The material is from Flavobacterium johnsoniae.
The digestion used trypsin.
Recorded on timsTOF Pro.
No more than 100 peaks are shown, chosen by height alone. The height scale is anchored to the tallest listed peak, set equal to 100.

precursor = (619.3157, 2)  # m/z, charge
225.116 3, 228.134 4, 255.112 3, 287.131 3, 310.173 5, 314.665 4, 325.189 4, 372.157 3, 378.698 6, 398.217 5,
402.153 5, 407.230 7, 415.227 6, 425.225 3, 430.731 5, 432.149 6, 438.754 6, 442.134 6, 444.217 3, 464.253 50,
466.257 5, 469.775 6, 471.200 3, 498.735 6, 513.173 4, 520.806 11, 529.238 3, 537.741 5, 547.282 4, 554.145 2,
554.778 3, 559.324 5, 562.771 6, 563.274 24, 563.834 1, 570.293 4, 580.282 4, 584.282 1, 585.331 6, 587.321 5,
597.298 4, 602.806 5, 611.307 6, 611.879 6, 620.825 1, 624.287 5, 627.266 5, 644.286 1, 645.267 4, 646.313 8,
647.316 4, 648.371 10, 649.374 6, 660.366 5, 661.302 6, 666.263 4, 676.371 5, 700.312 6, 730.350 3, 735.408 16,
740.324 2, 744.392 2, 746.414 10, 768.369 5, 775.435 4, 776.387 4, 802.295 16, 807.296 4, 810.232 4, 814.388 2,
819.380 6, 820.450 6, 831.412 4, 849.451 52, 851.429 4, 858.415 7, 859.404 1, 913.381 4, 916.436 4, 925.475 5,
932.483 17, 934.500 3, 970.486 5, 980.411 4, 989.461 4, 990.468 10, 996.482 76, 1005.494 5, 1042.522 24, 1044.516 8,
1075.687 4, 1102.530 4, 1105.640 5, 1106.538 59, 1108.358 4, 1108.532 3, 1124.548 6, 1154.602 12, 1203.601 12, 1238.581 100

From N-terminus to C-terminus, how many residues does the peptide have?
11 amino acid residues.

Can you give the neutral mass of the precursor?
1236.617 Da. Working: subtract the proton mass 1.00728 from the m/z, then multiply by 2.

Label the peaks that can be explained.
310.173 = y2 +YK; 407.230 = y3 +P; 464.253 = y4 +G; 648.371 = y6 +AI; 735.408 = y7 +S; 849.451 = y8 +N; 425.225 = y8^2; 996.482 = y9 +M(+15.99); 498.735 = y9^2; 1124.548 = y10 +Q; 562.771 = y10^2; 661.302 = b6; 831.412 = b8 +IG; 932.483 = y9-64; 1106.538 = y10-18; 325.189 = b3-64; 372.157 = b3-17; 597.298 = b6-64; 814.388 = b8-17; 587.321 = p-64^2; 649.374 = y6 M+1

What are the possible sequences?
IQM(+15.99)NSAIGPYK
Chance of being right: 0.99

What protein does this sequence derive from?
Glutamate dehydrogenase (SAMN05444388_109106, A0A1M5S3S6), residues 80 to 90; number of other genes with the same peptide: 1.

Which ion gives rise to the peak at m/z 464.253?
That's y4 at m/z 464.253, in other words the last 4 residues (GPYK), charge 1+.

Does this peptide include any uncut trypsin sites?
Count: 0.